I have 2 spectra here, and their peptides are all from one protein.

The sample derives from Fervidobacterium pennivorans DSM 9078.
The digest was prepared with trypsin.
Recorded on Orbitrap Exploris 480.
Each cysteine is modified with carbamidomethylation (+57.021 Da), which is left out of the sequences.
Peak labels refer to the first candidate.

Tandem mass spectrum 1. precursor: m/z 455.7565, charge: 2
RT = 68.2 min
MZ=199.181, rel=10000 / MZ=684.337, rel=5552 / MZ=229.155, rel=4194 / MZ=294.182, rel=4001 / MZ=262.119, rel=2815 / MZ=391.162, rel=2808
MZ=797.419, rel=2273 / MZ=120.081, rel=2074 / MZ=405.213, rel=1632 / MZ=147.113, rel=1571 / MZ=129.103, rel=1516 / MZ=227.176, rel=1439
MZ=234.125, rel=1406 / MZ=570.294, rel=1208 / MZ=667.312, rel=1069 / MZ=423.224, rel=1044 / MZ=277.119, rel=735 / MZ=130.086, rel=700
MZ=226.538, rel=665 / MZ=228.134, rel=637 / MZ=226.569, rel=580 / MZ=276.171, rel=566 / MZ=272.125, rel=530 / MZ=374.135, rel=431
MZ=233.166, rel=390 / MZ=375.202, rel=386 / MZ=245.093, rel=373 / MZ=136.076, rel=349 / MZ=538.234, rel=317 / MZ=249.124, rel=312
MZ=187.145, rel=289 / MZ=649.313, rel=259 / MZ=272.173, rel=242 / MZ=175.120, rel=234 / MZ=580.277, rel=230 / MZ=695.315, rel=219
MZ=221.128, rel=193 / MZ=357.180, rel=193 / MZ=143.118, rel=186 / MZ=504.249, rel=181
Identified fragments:
y1	147.113
y2	294.182
y3	423.224
y4	570.294
y5	684.337
y6	797.419
b2	227.176
y1-H2O	129.103
y1-NH3	130.086
y2-H2O	276.171
y3-H2O	405.213
y5-NH3	667.312
a2	199.181
int. IN	228.134
int. NF-CO	234.125
int. FE-CO	249.124
int. NF	262.119
int. FE	277.119
int. INF	375.202
int. NFE	391.162
int. INFE	504.249
int. NFEF	538.234
imm(F)	120.081
Ranked matches:
  LINFEFK	99%

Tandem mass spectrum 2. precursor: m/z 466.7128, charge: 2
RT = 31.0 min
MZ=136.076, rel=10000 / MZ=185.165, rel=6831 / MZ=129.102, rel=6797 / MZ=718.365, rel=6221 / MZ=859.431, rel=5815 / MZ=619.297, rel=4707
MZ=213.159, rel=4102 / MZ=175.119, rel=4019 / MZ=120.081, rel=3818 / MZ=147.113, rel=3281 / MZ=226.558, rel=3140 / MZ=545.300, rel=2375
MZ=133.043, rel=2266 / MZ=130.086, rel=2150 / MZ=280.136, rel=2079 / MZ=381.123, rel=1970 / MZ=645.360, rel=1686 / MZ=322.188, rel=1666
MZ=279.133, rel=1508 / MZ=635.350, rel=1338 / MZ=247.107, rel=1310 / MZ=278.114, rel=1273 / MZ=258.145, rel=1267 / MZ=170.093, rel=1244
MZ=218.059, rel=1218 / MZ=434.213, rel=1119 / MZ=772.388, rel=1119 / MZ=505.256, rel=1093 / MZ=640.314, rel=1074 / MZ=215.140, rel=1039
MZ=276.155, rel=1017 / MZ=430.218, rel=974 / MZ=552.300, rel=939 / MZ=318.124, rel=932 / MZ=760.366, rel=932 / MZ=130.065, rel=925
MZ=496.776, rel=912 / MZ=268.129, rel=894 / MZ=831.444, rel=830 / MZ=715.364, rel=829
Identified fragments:
y1	147.113
y2	276.155
y4	552.300
y5	715.364
y6	772.388
b2	218.059
b3	381.123
y1-H2O	129.102
y1-NH3	130.086
y2-H2O	258.145
a1	133.043
imm(Y)	136.076
Ranked matches:
  CGYYLEK	99%

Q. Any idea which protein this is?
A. Phosphomannomutase (Ferpe_0261, H9UA64).

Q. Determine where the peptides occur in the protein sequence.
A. CGYYLEK (376-382), LINFEFK (383-389).

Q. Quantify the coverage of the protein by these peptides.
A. 3%, that is 14 of 483 residues.